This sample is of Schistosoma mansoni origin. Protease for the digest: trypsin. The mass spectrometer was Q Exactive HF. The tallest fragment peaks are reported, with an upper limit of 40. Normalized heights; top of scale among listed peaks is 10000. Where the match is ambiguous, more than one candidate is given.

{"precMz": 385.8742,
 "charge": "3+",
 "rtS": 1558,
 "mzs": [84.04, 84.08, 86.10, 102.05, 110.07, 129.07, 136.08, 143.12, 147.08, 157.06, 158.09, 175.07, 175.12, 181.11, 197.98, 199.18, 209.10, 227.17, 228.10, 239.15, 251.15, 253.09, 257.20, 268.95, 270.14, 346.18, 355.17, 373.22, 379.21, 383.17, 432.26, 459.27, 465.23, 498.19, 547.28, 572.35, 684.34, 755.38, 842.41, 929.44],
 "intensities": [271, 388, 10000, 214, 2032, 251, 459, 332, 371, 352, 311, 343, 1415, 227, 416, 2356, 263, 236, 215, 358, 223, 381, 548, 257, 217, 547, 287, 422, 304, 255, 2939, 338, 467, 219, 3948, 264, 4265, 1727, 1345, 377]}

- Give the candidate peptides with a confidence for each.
  LLSSAHDGSIR - 99%

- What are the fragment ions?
  175.12 [y1], 432.26 [y4], 547.28 [y5], 684.34 [y6], 755.38 [y7], 842.41 [y8], 929.44 [y9], 465.23 [y9²⁺], 227.17 [b2], 158.09 [y1-NH3], 199.18 [a2], 147.08 [internal-SS-CO], 157.06 [internal-SS-H2O], 175.07 [internal-SS], 181.11 [internal-AH-CO], 209.10 [internal-AH], 253.09 [internal-HD], 383.17 [internal-SSAH], 86.10 [imm. L/I], 110.07 [imm. H]